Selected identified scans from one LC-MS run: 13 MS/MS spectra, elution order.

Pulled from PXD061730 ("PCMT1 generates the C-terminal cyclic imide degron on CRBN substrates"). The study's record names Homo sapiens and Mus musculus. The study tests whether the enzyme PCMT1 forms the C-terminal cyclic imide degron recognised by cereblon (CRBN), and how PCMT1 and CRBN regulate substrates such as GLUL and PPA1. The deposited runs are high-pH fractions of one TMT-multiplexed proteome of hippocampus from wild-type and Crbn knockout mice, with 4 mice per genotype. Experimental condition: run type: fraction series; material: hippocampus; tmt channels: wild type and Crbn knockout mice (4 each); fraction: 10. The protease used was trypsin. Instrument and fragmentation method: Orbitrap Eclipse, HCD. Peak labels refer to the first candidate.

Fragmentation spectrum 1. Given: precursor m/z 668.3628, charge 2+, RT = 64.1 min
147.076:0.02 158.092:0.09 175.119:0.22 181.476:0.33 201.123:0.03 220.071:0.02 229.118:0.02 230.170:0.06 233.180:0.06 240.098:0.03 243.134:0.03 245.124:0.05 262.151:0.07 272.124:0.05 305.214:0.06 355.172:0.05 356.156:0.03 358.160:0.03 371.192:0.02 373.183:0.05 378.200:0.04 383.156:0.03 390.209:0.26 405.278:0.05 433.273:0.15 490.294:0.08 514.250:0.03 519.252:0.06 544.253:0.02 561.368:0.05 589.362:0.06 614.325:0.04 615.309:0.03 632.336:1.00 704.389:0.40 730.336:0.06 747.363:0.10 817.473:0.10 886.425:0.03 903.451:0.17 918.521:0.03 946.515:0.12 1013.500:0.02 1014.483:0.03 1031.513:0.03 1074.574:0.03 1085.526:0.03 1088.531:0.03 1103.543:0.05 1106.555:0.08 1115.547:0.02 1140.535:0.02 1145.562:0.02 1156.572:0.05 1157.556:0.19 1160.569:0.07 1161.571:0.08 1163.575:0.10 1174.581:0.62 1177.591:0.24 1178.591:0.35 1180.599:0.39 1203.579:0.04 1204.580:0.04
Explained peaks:
| m/z | ion |
|---|---|
| 175.119 | y1 |
| 262.151 | y2 |
| 390.209 | y3 |
| 519.252 | y4 |
| 632.336 | y5 |
| 747.363 | y6 |
| 903.451 | y8 |
| 433.273 | b1 |
| 490.294 | b2 |
| 589.362 | b3 |
| 704.389 | b4 |
| 817.473 | b5 |
| 946.515 | b6 |
| 1074.574 | b7 |
| 158.092 | y1-17 |
| 245.124 | y2-17 |
| 373.183 | y3-17 |
| 614.325 | y5-18 |
| 615.309 | y5-17 |
| 730.336 | y6-17 |
| 886.425 | y8-17 |
| 405.278 | a1 |
| 561.368 | a3 |
| 918.521 | a6 |
| 201.123 | int(DL-28) |
| 229.118 | int(DL) |
| 243.134 | int(LE) |
| 272.124 | int(GVD) |
| 358.160 | int(DLE) |
| 371.192 | int(LEQ) |
| 305.214 | intact tag |
ID: (tmtpro)-QGVDLEQSR
Est. probability: 0.99
Runners-up: none close
Monoisotopic mass: 1334.7115 Da | Error: -0.3 ppm | Backbone bonds with an ion: 8 of 8 | Order taken from the database: none

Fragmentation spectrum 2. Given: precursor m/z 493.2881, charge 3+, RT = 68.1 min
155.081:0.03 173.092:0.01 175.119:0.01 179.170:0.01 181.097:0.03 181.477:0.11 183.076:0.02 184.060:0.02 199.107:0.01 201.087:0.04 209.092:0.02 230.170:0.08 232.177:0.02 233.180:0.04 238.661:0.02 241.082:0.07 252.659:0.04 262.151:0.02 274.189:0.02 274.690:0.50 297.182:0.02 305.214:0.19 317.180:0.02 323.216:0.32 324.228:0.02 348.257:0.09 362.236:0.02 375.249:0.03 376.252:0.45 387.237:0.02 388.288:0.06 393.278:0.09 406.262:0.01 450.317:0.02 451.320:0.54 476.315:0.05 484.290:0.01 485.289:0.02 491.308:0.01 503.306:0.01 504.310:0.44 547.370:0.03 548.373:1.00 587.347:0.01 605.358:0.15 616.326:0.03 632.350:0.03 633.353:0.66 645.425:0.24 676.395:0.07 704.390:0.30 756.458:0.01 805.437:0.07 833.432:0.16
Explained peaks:
| m/z | ion |
|---|---|
| 451.320 | y1 |
| 548.373 | y2 |
| 274.690 | y2(2+) |
| 645.425 | y3 |
| 323.216 | y3(2+) |
| 376.252 | b1 |
| 504.310 | b2 |
| 633.353 | b3 |
| 704.390 | b4 |
| 833.432 | b5 |
| 756.458 | y4-18 |
| 616.326 | b3-17 |
| 348.257 | a1 |
| 476.315 | a2 |
| 605.358 | a3 |
| 676.395 | a4 |
| 805.437 | a5 |
| 173.092 | int(EA-28) |
| 183.076 | int(EA-18) |
| 201.087 | int(EA) |
| 305.214 | intact tag |
ID: (tmtpro)-AQEAEPPK(tmtpro)
Est. probability: 0.99
Runners-up: none close
Monoisotopic mass: 1476.8433 Da | Error: -0.6 ppm | Backbone bonds with an ion: 7 of 7 | Source protein: Protein unc-13 homolog A (Unc13a, Q4KUS2) | Protein positions: 426-433 | Order taken from the database: none

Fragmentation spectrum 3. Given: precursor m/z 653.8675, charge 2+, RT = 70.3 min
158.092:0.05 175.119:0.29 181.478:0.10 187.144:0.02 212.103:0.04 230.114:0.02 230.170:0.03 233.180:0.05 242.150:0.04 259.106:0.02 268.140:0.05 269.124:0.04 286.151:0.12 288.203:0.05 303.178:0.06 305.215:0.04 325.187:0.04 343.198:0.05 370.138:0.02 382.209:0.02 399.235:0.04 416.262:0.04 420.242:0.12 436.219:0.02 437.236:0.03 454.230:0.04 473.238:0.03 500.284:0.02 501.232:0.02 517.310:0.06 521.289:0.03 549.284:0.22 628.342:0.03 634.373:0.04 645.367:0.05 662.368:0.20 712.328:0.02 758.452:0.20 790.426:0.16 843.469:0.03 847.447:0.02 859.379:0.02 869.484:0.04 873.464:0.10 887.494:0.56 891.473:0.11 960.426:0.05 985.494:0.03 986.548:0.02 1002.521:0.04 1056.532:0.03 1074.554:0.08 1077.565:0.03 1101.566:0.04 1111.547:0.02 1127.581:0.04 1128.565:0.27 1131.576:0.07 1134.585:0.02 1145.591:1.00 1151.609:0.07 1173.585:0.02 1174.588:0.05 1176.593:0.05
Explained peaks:
| m/z | ion |
|---|---|
| 175.119 | y1 |
| 303.178 | y2 |
| 416.262 | y3 |
| 517.310 | y4 |
| 645.367 | y5 |
| 758.452 | y6 |
| 887.494 | y7 |
| 420.242 | b1 |
| 549.284 | b2 |
| 662.368 | b3 |
| 790.426 | b4 |
| 891.473 | b5 |
| 158.092 | y1-17 |
| 286.151 | y2-17 |
| 399.235 | y3-17 |
| 500.284 | y4-17 |
| 628.342 | y5-17 |
| 869.484 | y7-18 |
| 873.464 | b5-18 |
| 986.548 | b6-18 |
| 521.289 | a2 |
| 634.373 | a3 |
| 212.103 | int(QT-18) |
| 230.114 | int(QT) |
| 242.150 | int(IQ) |
| 325.187 | int(IQT-18) |
| 343.198 | int(IQT) |
| 305.215 | intact tag |
ID: (tmtpro)-DEIQTIQR
Est. probability: 0.99
Runners-up: none close
Monoisotopic mass: 1305.7213 Da | Error: -0.7 ppm | Backbone bonds with an ion: 7 of 7 | Source protein: Myosin-10 (Myh10, Q5SV64) | Protein positions: 631-638 | Order taken from the database: none

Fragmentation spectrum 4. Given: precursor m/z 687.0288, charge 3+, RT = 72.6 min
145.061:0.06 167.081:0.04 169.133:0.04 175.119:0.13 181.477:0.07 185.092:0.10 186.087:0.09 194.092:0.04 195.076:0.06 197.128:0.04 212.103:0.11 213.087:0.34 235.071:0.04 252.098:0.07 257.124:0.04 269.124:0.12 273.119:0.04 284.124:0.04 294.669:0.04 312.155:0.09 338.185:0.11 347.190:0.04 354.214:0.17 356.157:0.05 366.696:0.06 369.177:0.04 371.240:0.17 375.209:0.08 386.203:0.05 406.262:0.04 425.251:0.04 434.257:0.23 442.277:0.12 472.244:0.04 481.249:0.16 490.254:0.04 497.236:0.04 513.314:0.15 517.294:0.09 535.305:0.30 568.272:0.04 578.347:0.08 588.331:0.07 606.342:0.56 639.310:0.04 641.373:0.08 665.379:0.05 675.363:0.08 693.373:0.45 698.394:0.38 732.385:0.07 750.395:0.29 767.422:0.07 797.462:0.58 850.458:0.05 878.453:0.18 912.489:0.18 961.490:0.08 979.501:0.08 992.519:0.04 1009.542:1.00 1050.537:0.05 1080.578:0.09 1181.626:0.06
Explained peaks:
| m/z | ion |
|---|---|
| 175.119 | y1 |
| 371.240 | y3 |
| 442.277 | y4 |
| 513.314 | y5 |
| 641.373 | y6 |
| 698.394 | y7 |
| 797.462 | y8 |
| 912.489 | y9 |
| 1009.542 | y10 |
| 1080.578 | y11 |
| 1181.626 | y12 |
| 434.257 | b1 |
| 535.305 | b2 |
| 606.342 | b3 |
| 693.373 | b4 |
| 750.395 | b5 |
| 878.453 | b6 |
| 979.501 | b7 |
| 1050.537 | b8 |
| 354.214 | y3-17 |
| 425.251 | y4-17 |
| 992.519 | y10-17 |
| 517.294 | b2-18 |
| 588.331 | b3-18 |
| 675.363 | b4-18 |
| 732.385 | b5-18 |
| 961.490 | b7-18 |
| 406.262 | a1 |
| 578.347 | a3 |
| 665.379 | a4 |
| 850.458 | a6 |
| 145.061 | int(SG) |
| 169.133 | int(PV-28) |
| 185.092 | int(PD-28) |
| 186.087 | int(GQ) |
| 197.128 | int(PV) |
| 213.087 | int(PD) |
| 257.124 | int(GQA) |
| 273.119 | int(SGQ) |
| 284.124 | int(APD) |
| 312.155 | int(PDV) |
| 369.177 | int(PDVG) |
| 497.236 | int(PDVGQ) |
| 568.272 | int(PDVGQA) |
ID: (tmtpro)-ETASGQTAPDVGQAAPVR
Est. probability: 0.99
Runners-up: none close
Monoisotopic mass: 2058.0666 Da | Error: -1.0 ppm | Backbone bonds with an ion: 16 of 17 | Source protein: Microtubule-associated tumor suppressor candidate 2 homolog (Mtus2, Q3UHD3) | Protein positions: 412-429 | Order taken from the database: P16-V17

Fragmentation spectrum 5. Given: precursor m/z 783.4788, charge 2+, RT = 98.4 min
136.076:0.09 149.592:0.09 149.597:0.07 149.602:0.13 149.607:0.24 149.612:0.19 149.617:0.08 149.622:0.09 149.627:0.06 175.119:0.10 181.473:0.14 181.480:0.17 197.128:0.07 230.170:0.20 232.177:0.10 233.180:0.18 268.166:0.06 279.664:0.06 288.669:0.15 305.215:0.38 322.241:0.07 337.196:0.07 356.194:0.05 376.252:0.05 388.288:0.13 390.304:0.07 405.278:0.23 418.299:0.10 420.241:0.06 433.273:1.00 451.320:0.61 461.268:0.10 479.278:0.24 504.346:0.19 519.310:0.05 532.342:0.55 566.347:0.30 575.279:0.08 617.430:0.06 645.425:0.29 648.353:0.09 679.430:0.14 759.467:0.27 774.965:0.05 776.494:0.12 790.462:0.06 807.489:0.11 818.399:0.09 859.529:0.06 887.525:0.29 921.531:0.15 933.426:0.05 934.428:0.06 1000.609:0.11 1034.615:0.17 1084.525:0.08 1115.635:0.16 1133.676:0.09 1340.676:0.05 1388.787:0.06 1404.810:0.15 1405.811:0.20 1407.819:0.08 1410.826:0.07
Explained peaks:
| m/z | ion |
|---|---|
| 451.320 | y1 |
| 566.347 | y2 |
| 679.430 | y3 |
| 807.489 | y4 |
| 921.531 | y5 |
| 461.268 | y5(2+) |
| 1034.615 | y6 |
| 1133.676 | y7 |
| 433.273 | b1 |
| 532.342 | b2 |
| 645.425 | b3 |
| 759.467 | b4 |
| 887.525 | b5 |
| 1000.609 | b6 |
| 1115.635 | b7 |
| 790.462 | y4-17 |
| 405.278 | a1 |
| 504.346 | a2 |
| 617.430 | a3 |
| 859.529 | a5 |
| 774.965 | p-17(2+) |
| 356.194 | int(LNQ) |
| 305.215 | intact tag |
ID: (tmtpro)-QVLNQIDK(tmtpro)
Est. probability: 0.99
Runners-up: none close
Monoisotopic mass: 1564.9434 Da | Error: -0.2 ppm | Backbone bonds with an ion: 7 of 7 | Source protein: Alpha-2-HS-glycoprotein (Ahsg, P29699) | Protein positions: 58-65 | Order taken from the database: none

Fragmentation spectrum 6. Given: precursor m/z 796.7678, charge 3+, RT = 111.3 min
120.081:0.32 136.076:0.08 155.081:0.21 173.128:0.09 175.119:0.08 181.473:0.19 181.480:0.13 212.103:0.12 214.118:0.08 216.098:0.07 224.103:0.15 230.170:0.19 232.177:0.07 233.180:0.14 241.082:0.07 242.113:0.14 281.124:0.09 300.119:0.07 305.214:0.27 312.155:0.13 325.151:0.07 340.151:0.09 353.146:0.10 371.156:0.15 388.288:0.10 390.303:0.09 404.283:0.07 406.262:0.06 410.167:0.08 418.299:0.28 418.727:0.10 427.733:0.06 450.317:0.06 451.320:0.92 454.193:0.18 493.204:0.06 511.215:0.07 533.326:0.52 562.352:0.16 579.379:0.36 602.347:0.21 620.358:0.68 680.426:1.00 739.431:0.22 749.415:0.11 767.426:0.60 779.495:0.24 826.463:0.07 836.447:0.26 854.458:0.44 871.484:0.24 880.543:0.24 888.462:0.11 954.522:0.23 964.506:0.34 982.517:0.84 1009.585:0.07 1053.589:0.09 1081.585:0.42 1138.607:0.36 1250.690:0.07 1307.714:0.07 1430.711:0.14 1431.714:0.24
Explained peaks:
| m/z | ion |
|---|---|
| 451.320 | y1 |
| 579.379 | y2 |
| 680.426 | y3 |
| 779.495 | y4 |
| 880.543 | y5 |
| 1009.585 | y6 |
| 1250.690 | y9 |
| 1307.714 | y10 |
| 418.299 | b1 |
| 533.326 | b2 |
| 620.358 | b3 |
| 767.426 | b4 |
| 854.458 | b5 |
| 982.517 | b6 |
| 1081.585 | b7 |
| 1138.607 | b8 |
| 562.352 | y2-17 |
| 602.347 | b3-18 |
| 749.415 | b4-18 |
| 836.447 | b5-18 |
| 964.506 | b6-18 |
| 390.303 | a1 |
| 739.431 | a4 |
| 826.463 | a5 |
| 954.522 | a6 |
| 1053.589 | a7 |
| 155.081 | int(GP) |
| 212.103 | int(GPG) |
| 216.098 | int(SQ) |
| 224.103 | int(PGS-18) |
| 242.113 | int(PGS) |
| 371.156 | int(PGSE) |
| 120.081 | imm(F) |
| 305.214 | intact tag |
ID: (tmtpro)-LDSFSQVGPGSETVTQK(tmtpro)
Est. probability: 0.99
Runners-up: none close
Monoisotopic mass: 2387.2829 Da | Error: -0.6 ppm | Backbone bonds with an ion: 14 of 16 | Order taken from the database: P9-S11

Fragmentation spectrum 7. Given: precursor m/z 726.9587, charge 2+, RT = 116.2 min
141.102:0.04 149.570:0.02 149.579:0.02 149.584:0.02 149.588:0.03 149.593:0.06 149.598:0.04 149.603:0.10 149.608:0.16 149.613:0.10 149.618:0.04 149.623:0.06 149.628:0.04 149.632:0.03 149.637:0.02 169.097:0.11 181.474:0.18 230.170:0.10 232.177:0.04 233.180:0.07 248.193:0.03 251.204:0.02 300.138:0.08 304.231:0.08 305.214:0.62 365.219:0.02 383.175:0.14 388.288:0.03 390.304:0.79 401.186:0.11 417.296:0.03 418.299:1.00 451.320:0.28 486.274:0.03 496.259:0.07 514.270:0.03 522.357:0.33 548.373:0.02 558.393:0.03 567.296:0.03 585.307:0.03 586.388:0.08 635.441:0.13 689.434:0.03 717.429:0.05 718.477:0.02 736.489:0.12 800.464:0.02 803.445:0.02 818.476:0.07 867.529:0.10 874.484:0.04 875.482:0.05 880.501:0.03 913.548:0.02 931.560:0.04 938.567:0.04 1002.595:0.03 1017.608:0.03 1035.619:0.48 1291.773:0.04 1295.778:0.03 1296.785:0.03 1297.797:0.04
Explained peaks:
| m/z | ion |
|---|---|
| 451.320 | y1 |
| 522.357 | y2 |
| 635.441 | y3 |
| 736.489 | y4 |
| 867.529 | y5 |
| 938.567 | y6 |
| 1035.619 | y7 |
| 418.299 | b1 |
| 586.388 | b3 |
| 717.429 | b4 |
| 818.476 | b5 |
| 931.560 | b6 |
| 1002.595 | b7 |
| 718.477 | y4-18 |
| 1017.608 | y7-18 |
| 800.464 | b5-18 |
| 913.548 | b6-18 |
| 390.304 | a1 |
| 558.393 | a3 |
| 689.434 | a4 |
| 141.102 | int(PA-28) |
| 169.097 | int(PA) |
| 300.138 | int(PAM) |
| 401.186 | int(PAMT) |
| 514.270 | int(PAMTI) |
| 585.307 | int(PAMTIA) |
| 305.214 | intact tag |
ID: (tmtpro)-IPAMTIAK(tmtpro)
Est. probability: 0.99
Runners-up: none close
Monoisotopic mass: 1451.9031 Da | Error: -0.2 ppm | Backbone bonds with an ion: 7 of 7 | Order taken from the database: none

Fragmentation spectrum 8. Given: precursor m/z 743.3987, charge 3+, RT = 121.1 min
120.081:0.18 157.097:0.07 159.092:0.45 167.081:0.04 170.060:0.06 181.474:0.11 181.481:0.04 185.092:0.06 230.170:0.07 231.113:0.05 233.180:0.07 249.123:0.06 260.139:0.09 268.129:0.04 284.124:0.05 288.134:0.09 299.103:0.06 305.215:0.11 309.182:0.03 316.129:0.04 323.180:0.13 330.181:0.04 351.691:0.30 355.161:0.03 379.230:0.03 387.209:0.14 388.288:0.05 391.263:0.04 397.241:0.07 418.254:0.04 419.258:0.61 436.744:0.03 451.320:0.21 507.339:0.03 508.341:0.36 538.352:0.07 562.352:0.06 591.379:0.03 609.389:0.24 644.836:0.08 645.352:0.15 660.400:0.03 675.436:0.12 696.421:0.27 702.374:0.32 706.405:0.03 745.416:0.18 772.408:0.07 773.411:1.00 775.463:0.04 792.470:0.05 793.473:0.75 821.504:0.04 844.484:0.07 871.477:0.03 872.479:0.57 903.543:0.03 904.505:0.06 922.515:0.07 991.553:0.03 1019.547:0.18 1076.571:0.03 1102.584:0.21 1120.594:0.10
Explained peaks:
| m/z | ion |
|---|---|
| 451.320 | y1 |
| 508.341 | y2 |
| 609.389 | y3 |
| 696.421 | y4 |
| 793.473 | y5 |
| 397.241 | y5(2+) |
| 922.515 | y6 |
| 419.258 | b1 |
| 645.352 | b3 |
| 702.374 | b4 |
| 773.411 | b5 |
| 872.479 | b6 |
| 1019.547 | b7 |
| 1120.594 | b8 |
| 591.379 | y3-18 |
| 775.463 | y5-18 |
| 904.505 | y6-18 |
| 1102.584 | b8-18 |
| 391.263 | a1 |
| 745.416 | a5 |
| 844.484 | a6 |
| 991.553 | a7 |
| 157.097 | int(PS-28) |
| 167.081 | int(PS-18) |
| 185.092 | int(PS) |
| 231.113 | int(FT-18) |
| 249.123 | int(FT) |
| 260.139 | int(TW-28) |
| 284.124 | int(PEG) |
| 288.134 | int(TW) |
| 316.129 | int(WE) |
| 355.161 | int(PEGA) |
| 120.081 | imm(F) |
| 159.092 | imm(W) |
| 305.215 | intact tag |
ID: (tmtpro)-NPEGAVFTWEPSTGK(tmtpro)
Est. probability: 0.99
Runners-up: none close
Monoisotopic mass: 2227.1770 Da | Error: -1.2 ppm | Backbone bonds with an ion: 13 of 14 | Order taken from the database: P2-E3

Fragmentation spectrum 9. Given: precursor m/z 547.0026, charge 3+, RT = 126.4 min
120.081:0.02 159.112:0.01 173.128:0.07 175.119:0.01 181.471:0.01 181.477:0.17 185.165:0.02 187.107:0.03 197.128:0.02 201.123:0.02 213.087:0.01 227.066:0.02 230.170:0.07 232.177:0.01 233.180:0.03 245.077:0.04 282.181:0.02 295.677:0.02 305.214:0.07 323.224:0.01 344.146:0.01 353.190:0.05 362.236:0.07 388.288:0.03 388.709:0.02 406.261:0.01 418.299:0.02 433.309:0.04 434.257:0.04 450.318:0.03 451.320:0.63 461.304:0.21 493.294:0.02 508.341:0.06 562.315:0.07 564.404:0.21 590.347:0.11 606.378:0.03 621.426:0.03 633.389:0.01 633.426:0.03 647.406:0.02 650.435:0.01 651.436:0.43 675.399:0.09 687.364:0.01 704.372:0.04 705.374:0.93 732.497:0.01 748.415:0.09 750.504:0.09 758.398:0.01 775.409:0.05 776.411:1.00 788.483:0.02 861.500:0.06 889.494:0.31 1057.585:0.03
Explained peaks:
| m/z | ion |
|---|---|
| 451.320 | y1 |
| 564.404 | y2 |
| 651.436 | y3 |
| 750.504 | y4 |
| 362.236 | b1 |
| 461.304 | b2 |
| 590.347 | b3 |
| 705.374 | b4 |
| 776.411 | b5 |
| 889.494 | b6 |
| 633.426 | y3-18 |
| 732.497 | y4-18 |
| 687.364 | b4-18 |
| 758.398 | b5-18 |
| 1057.585 | b8-18 |
| 433.309 | a2 |
| 748.415 | a5 |
| 861.500 | a6 |
| 159.112 | int(VS-28) |
| 173.128 | int(SL-28) |
| 187.107 | int(VS) |
| 201.123 | int(SL) |
| 227.066 | int(ED-18) |
| 245.077 | int(ED) |
| 344.146 | int(VED) |
| 305.214 | intact tag |
ID: (tmtpro)-GVEDALVSLK(tmtpro)
Est. probability: 0.99
Runners-up: none close
Monoisotopic mass: 1637.9849 Da | Error: +0.6 ppm | Backbone bonds with an ion: 9 of 9 | Order taken from the database: none

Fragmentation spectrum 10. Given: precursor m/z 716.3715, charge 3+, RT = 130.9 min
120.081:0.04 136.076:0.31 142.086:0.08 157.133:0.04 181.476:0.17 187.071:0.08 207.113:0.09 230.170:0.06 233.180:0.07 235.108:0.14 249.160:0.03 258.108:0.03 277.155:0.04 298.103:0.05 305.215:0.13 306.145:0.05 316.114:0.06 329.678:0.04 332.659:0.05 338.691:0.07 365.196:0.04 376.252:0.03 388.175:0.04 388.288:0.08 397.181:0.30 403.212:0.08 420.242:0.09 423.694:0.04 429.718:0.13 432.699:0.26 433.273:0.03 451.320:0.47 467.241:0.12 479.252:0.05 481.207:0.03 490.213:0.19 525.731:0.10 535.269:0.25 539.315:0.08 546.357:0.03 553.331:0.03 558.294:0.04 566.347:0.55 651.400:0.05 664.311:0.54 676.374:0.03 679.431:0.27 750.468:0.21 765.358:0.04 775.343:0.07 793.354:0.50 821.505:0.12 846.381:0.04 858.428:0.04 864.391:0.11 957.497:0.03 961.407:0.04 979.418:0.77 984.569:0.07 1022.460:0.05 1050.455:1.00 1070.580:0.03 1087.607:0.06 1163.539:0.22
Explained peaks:
| m/z | ion |
|---|---|
| 451.320 | y1 |
| 566.347 | y2 |
| 679.431 | y3 |
| 750.468 | y4 |
| 821.505 | y5 |
| 984.569 | y6 |
| 420.242 | b1 |
| 535.269 | b2 |
| 664.311 | b3 |
| 793.354 | b4 |
| 864.391 | b5 |
| 979.418 | b6 |
| 1050.455 | b7 |
| 1163.539 | b8 |
| 775.343 | b4-18 |
| 846.381 | b5-18 |
| 961.407 | b6-18 |
| 765.358 | a4 |
| 1022.460 | a7 |
| 187.071 | int(AD) |
| 207.113 | int(YA-28) |
| 235.108 | int(YA) |
| 249.160 | int(IY-28) |
| 258.108 | int(ADA) |
| 277.155 | int(IY) |
| 298.103 | int(EAD-18) |
| 306.145 | int(YAA) |
| 316.114 | int(EAD) |
| 136.076 | imm(Y) |
| 305.215 | intact tag |
ID: (tmtpro)-DDEEADAIYAALDK(tmtpro)
Est. probability: 0.99
Runners-up: none close
Monoisotopic mass: 2146.0927 Da | Error: -0.0 ppm | Backbone bonds with an ion: 13 of 13 | Order taken from the database: none

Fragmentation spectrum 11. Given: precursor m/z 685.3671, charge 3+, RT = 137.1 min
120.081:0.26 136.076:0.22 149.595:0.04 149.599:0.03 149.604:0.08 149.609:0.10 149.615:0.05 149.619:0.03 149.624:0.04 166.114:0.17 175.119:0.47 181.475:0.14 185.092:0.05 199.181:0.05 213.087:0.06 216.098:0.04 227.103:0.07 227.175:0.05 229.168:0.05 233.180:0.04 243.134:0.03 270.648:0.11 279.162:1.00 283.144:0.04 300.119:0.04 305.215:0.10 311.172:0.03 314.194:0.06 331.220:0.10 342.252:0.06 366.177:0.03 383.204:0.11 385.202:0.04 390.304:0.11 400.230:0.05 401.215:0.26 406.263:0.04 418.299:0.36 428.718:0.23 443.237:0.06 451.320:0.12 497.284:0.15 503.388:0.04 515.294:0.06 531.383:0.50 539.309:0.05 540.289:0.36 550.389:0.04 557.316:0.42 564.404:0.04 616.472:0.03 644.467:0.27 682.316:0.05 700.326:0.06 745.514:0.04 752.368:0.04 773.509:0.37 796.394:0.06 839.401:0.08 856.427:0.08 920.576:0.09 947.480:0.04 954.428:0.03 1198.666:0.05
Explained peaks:
| m/z | ion |
|---|---|
| 175.119 | y1 |
| 331.220 | y2 |
| 166.114 | y2(2+) |
| 557.316 | y4 |
| 279.162 | y4(2+) |
| 385.202 | y6(2+) |
| 856.427 | y7 |
| 428.718 | y7(2+) |
| 418.299 | b1 |
| 531.383 | b2 |
| 644.467 | b3 |
| 773.509 | b4 |
| 920.576 | b5 |
| 1198.666 | b7 |
| 314.194 | y2-17 |
| 443.237 | y3-17 |
| 539.309 | y4-18 |
| 540.289 | y4-17 |
| 270.648 | y4-17(2+) |
| 752.368 | y6-17 |
| 839.401 | y7-17 |
| 954.428 | y8-17 |
| 390.304 | a1 |
| 503.388 | a2 |
| 616.472 | a3 |
| 745.514 | a4 |
| 185.092 | int(SP) |
| 199.181 | int(LI-28) |
| 213.087 | int(PD) |
| 227.103 | int(PE) |
| 227.175 | int(LI) |
| 243.134 | int(IE) |
| 300.119 | int(DSP) |
| 383.204 | int(PER) |
| 120.081 | imm(F) |
| 136.076 | imm(Y) |
| 305.215 | intact tag |
ID: (tmtpro)-LLIEFYDSPDPERR
Est. probability: 0.99
Runners-up: none close
Monoisotopic mass: 2053.0805 Da | Error: -0.5 ppm | Backbone bonds with an ion: 10 of 13 | Source protein: 1-acyl-sn-glycerol-3-phosphate acyltransferase epsilon (Agpat5, Q9D1E8) | Protein positions: 292-305 | Order taken from the database: Y6-D7, P9-D10, P11-E12

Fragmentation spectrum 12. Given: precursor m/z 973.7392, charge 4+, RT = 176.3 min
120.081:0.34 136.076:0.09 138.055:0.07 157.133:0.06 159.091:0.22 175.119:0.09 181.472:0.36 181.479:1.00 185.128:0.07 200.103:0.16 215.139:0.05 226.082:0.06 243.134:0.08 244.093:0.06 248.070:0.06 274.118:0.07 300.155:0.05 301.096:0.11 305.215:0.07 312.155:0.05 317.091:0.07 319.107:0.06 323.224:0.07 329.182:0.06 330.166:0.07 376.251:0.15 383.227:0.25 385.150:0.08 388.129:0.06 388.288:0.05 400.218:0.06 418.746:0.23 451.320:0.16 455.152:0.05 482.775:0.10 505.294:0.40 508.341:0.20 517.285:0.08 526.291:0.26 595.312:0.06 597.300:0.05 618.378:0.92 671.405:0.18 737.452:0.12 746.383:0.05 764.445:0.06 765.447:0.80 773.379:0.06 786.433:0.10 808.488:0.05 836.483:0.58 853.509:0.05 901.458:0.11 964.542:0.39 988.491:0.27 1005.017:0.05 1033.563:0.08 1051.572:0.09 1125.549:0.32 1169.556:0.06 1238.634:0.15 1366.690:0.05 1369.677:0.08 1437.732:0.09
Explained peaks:
| m/z | ion |
|---|---|
| 451.320 | y1 |
| 508.341 | y2 |
| 671.405 | y3 |
| 786.433 | y4 |
| 901.458 | y5 |
| 988.491 | y6 |
| 1125.549 | y7 |
| 1238.634 | y8 |
| 1366.690 | y9 |
| 1437.732 | y10 |
| 376.251 | b1 |
| 505.294 | b2 |
| 618.378 | b3 |
| 765.447 | b4 |
| 836.483 | b5 |
| 964.542 | b6 |
| 1051.572 | b7 |
| 1369.677 | b10 |
| 1033.563 | b7-18 |
| 737.452 | a4 |
| 808.488 | a5 |
| 157.133 | int(AL-28) |
| 185.128 | int(AL) |
| 200.103 | int(AQ) |
| 215.139 | int(EL-28) |
| 243.134 | int(EL) |
| 248.070 | int(SC(cam)) |
| 274.118 | int(SW) |
| 301.096 | int(C(cam)SA-18) |
| 312.155 | int(LES-18) |
| 319.107 | int(C(cam)SA) |
| 329.182 | int(SLQ) |
| 330.166 | int(LES) |
| 400.218 | int(SLQA) |
| 455.152 | int(HSDD) |
| 120.081 | imm(F) |
| 136.076 | imm(Y) |
| 159.091 | imm(W) |
| 305.215 | intact tag |
ID: (tmtpro)-AELFAQSC(cam)SALESWLESLQAQLHSDDYGK(tmtpro)
Est. probability: 0.99
Runners-up: none close
Monoisotopic mass: 3890.9282 Da | Error: -0.1 ppm | Backbone bonds with an ion: 18 of 28 | Source protein: Spectrin beta chain (Sptbn2, Q68FG2) | Protein positions: 1385-1413 | Order taken from the database: C8-A10, L11-Q19

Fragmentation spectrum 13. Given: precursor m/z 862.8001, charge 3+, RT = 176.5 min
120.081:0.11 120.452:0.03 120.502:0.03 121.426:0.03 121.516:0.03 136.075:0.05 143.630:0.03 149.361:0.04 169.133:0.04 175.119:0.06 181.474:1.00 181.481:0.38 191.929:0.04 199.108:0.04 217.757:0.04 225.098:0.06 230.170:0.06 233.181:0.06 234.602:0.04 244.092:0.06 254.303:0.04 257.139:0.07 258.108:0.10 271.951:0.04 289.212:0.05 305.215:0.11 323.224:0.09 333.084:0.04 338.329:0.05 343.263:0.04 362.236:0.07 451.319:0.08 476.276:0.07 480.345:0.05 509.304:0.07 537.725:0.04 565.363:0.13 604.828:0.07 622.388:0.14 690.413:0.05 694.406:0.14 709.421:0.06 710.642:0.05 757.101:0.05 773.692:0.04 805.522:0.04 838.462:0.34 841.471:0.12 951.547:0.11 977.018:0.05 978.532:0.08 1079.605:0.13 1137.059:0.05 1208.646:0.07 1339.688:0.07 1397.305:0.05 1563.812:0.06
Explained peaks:
| m/z | ion |
|---|---|
| 451.319 | y1 |
| 565.363 | y2 |
| 694.406 | y3 |
| 841.471 | y4 |
| 978.532 | y5 |
| 362.236 | b1 |
| 509.304 | b2 |
| 622.388 | b3 |
| 709.421 | b4 |
| 838.462 | b5 |
| 951.547 | b6 |
| 1079.605 | b7 |
| 1208.646 | b8 |
| 1339.688 | b9 |
| 120.081 | imm(F) |
| 305.215 | intact tag |
ID: (tmtpro)-GFLSELQEMLGVHFENK(tmtpro)
Est. probability: 0.99
Runners-up: none close
Monoisotopic mass: 2585.3809 Da | Error: -0.9 ppm | Backbone bonds with an ion: 14 of 16 | Source protein: NIF3-like protein 1 (Nif3l1, Q9EQ80) | Protein positions: 344-360 | Order taken from the database: L10-V12